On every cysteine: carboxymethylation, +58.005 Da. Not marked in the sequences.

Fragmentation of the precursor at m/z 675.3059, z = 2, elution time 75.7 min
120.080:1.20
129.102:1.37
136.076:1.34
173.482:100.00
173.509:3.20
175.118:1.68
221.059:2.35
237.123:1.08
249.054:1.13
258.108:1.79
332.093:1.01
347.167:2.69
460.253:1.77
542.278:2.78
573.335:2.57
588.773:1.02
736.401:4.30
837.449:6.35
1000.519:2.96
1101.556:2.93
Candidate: SCTYTYLLGDR (very strong)
Modified residues: only the fixed ones; Precursor mass error: +0.2 ppm; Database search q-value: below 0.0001; Measured neutral mass: 1348.597 Da; Residues whose order the peaks leave open: S1-C2, G9-D10
Explained peaks: 136.076 -> imm Y | 175.118 -> y1 | 221.059 -> a2 | 249.054 -> b2 | 332.093 -> b3-H2O | 347.167 -> y3 | 460.253 -> y4 | 542.278 -> y9-H2O++ | 573.335 -> y5 | 736.401 -> y6 | 837.449 -> y7 | 1000.519 -> y8 | 1101.556 -> y9

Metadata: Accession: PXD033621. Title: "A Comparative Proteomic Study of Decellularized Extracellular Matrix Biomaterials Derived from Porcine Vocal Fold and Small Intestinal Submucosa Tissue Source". The sample is from Sus scrofa. Recorded for this sample: material: vocal fold; treatment: native (not decellularized). Protease used: trypsin. Mass spectrometer used: Orbitrap Fusion.